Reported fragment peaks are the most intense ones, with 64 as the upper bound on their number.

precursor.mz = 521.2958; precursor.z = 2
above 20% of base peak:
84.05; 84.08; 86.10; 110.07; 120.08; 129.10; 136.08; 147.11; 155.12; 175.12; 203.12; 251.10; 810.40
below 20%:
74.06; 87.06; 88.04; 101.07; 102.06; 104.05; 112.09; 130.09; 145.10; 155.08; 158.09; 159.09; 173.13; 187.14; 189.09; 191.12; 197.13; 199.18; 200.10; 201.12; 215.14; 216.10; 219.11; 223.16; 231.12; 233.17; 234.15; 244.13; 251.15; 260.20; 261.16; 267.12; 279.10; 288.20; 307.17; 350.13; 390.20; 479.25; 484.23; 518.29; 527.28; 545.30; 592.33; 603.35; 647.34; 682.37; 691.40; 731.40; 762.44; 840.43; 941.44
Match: no confident match
Observed mass: 1040.577 Da

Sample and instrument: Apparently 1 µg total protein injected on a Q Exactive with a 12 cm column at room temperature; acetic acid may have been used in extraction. Cleavage enzyme: trypsin. Ions fragmented via HCD.